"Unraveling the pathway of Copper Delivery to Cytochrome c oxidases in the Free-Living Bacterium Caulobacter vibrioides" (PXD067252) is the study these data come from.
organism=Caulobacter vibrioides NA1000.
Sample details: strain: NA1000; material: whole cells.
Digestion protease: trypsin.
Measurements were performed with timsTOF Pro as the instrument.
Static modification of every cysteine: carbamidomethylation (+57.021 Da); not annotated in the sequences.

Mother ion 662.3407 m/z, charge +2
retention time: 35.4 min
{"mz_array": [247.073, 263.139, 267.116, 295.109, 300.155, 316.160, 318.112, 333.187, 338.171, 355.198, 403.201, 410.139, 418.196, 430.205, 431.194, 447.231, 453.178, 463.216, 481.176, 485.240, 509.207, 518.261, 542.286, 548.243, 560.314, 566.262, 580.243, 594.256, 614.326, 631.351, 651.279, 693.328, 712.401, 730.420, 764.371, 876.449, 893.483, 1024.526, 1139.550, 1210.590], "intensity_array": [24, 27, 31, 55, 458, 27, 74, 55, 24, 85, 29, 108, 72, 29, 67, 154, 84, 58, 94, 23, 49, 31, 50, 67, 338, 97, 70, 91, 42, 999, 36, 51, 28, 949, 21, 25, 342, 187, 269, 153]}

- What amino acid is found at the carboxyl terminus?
  Arginine, symbol R.

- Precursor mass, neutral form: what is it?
  First m/z − 1.00728, then × 2: 1322.667 Da.

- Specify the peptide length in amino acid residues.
  It has 12 residues.

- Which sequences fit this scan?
  IADMYVALNSAR
Probability: 99%
Alternative assignments: none in contention

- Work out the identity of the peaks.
  247.073 int(DM); 263.139 int(YV); 267.116 int(MY-28); 295.109 int(MY); 300.155 b3; 316.160 y3-17; 318.112 int(ADM); 333.187 y3; 403.201 a4; 410.139 int(DMY); 430.205 y4-17; 431.194 b4; 447.231 y4; 481.176 int(ADMY); 509.207 int(DMYV); 560.314 y5; 566.262 a5; 594.256 b5; 614.326 y6-17; 631.351 y6; 693.328 b6; 730.420 y7; 764.371 b7; 876.449 y8-17; 893.483 y8; 1024.526 y9; 1139.550 y10; 1210.590 y11

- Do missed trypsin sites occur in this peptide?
  Zero missed sites.

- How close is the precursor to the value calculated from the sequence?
  Theory gives m/z 662.3399; the error is then +1.2 ppm.